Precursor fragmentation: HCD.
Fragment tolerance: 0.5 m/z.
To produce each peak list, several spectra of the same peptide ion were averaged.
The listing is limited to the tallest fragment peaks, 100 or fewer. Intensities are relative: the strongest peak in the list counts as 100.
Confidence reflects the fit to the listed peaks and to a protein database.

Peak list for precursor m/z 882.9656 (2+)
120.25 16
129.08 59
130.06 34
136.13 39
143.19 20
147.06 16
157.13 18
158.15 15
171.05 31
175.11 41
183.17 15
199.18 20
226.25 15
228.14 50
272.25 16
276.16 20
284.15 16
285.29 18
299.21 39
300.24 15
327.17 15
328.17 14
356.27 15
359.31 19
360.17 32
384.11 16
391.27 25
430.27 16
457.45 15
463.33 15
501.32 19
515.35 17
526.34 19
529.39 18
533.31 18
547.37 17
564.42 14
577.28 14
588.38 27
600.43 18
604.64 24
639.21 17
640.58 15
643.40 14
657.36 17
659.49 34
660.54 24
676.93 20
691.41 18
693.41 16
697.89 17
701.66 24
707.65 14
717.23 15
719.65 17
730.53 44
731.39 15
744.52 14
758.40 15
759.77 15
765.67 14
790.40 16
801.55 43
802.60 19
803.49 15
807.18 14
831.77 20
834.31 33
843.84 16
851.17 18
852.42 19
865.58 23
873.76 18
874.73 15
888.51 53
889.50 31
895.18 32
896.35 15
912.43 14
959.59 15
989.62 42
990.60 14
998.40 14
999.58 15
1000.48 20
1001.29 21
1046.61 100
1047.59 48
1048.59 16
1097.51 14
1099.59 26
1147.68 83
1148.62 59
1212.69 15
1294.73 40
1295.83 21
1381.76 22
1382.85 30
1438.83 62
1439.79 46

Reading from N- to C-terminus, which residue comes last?
The residue is arginine (R).

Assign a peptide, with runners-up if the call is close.
AVGVGSFTGTSAAASAAAIR
ID confidence: confident, 99%

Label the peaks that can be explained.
{"120.25": "F immonium", "143.19": "a2", "157.13": "y1-H2O", "171.05": "b2", "175.11": "y1", "228.14": "b3", "299.21": "a4", "327.17": "b4", "356.27": "a5", "359.31": "y3", "430.27": "y4", "501.32": "y5", "588.38": "y6", "600.43": "b7-H2O", "659.49": "y7", "691.41": "a8 or y15++", "730.53": "y8", "731.39": "y8 isotope", "758.40": "b9-H2O", "801.55": "y9", "802.60": "y9 isotope", "888.51": "y10", "889.50": "y10 isotope", "989.62": "y11", "990.60": "y11 isotope", "1046.61": "y12", "1047.59": "y12 isotope", "1147.68": "y13", "1148.62": "y13 isotope", "1294.73": "y14", "1295.83": "y14 isotope", "1381.76": "y15", "1438.83": "y16", "1439.79": "y16 isotope"}

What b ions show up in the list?
b2, b3 and b4.